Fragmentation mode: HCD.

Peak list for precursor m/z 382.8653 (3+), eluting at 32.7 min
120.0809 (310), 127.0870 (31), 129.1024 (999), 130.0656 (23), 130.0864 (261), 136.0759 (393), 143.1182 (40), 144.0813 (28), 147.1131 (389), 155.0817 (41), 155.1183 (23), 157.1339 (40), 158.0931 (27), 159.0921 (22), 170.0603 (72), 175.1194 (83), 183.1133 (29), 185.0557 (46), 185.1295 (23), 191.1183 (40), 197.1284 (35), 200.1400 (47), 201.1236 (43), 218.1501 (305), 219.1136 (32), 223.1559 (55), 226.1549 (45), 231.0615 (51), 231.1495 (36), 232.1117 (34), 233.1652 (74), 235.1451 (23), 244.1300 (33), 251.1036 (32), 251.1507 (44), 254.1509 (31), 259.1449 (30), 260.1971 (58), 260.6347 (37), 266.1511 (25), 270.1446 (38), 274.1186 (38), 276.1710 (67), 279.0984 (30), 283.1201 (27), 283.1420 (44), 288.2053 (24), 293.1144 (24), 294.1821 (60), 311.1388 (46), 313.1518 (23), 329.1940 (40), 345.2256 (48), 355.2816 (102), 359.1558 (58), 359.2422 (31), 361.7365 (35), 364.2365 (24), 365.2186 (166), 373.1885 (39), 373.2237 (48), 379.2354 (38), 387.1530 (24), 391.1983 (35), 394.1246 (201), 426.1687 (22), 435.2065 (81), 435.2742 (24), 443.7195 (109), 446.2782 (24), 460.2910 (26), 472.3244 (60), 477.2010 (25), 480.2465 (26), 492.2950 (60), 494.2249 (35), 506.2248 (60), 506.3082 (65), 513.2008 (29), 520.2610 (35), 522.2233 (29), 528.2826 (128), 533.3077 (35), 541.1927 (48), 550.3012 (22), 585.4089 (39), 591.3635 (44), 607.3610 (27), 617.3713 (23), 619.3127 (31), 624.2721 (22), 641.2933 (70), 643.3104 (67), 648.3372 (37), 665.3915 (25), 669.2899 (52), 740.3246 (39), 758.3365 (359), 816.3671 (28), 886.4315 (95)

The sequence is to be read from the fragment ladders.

The precursor has m/z 382.8653 and charge 3+, which gives a neutral mass of 1145.574 Da.

The y ions, taken from the C-terminus, build up from water plus a proton (19.018):
y1 147.1131: +128.0953 = K
y2 218.1501: +71.0370 = A
y3 365.2186: +147.0685 = F
y4 528.2826: +163.0640 = Y
y5 643.3104: +115.0278 = D
y6 758.3365: +115.0261 = D
y7 886.4315: +128.0950 = K
Going from the last y ion to the whole peptide (MH+): 260.15 = a gap consistent with F + L/I

These steps get as far as <gap 260.15>KDDYFAK, leaving the gaps open.

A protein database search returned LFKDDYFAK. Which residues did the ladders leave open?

The gap of 260.15 is LF, calculated 260.152.
Total: 1145.576 Da calculated, 1145.574 Da from the precursor.

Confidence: confident
Labelled peaks:
m/z 120.0809: immonium F
m/z 129.1024: y1-H2O
m/z 130.0864: y1-NH3
m/z 136.0759: immonium Y
m/z 147.1131: y1
m/z 183.1133: y3++
m/z 191.1183: internal-FA-CO
m/z 200.1400: y2-H2O
m/z 201.1236: y2-NH3
m/z 218.1501: y2
m/z 219.1136: internal-FA
m/z 231.0615: internal-DD
m/z 233.1652: a2
m/z 244.1300: b4-NH3++
m/z 251.1036: internal-DY-CO
m/z 276.1710: internal-FK
m/z 279.0984: internal-DY
m/z 283.1420: internal-YF-CO
m/z 311.1388: internal-YF
m/z 313.1518: y5-H2O++
m/z 359.1558: internal-KDD
m/z 365.2186: y3
m/z 391.1983: internal-FKD
m/z 394.1246: internal-DDY
m/z 426.1687: internal-DYF
m/z 435.2065: y7-NH3++
m/z 443.7195: y7++
m/z 506.2248: internal-FKDD
m/z 522.2233: internal-KDDY
m/z 528.2826: y4
m/z 541.1927: internal-DDYF
m/z 619.3127: b5
m/z 643.3104: y5
m/z 740.3246: y6-H2O
m/z 758.3365: y6
m/z 886.4315: y7